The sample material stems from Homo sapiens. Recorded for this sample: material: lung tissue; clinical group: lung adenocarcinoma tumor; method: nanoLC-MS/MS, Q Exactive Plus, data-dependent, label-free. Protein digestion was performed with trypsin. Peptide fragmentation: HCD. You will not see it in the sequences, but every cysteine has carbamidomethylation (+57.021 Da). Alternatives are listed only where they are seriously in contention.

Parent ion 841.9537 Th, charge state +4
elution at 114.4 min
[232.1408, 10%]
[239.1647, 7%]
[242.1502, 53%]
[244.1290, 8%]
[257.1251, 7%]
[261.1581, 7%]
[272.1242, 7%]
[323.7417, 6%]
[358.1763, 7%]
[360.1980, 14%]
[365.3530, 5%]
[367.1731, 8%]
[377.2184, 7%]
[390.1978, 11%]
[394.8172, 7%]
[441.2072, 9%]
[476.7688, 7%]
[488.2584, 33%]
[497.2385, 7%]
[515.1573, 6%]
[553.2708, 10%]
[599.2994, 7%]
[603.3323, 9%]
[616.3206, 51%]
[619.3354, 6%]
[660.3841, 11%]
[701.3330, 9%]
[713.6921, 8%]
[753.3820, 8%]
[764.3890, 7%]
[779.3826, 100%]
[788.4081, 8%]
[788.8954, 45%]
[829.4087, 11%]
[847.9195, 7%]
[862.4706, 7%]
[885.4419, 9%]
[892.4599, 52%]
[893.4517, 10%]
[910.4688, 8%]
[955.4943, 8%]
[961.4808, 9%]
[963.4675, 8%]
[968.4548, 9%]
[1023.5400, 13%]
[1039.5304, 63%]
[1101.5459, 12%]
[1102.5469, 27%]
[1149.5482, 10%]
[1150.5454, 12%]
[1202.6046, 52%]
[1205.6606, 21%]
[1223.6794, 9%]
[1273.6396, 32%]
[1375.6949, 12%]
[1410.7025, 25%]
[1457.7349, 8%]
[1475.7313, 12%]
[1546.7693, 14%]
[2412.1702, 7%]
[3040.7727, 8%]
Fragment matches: y(2) 232.1408, y(3) 360.1980, y(4) 488.2584, y(5) 616.3206, y(6) 779.3826, y(6)^2+ 390.1978, y(7) 892.4599, y(8) 1039.5304, y(9) 1202.6046, y(10) 1273.6396, y(12) 1475.7313, y(13) 1546.7693, b(3) 242.1502, b(9) 910.4688, b(10) 1023.5400, b(12) 1223.6794, y(5)-17 599.2994, y(12)-18 1457.7349, y(14)-17^2+ 829.4087, b(12)-18 1205.6606, QQ internal 257.1251, FL internal 261.1581
Ranking: {"GALYTGFSILVTLLLAGQATTAYFLYQQQGR": 0.99}
Molecular formula: C157H242N38O44 | Precursor neutral mass: 3363.786 Da | Residues the ladder does not order: G1-L3, Y4-I9, V11-T12, L13-Q18, G30-R31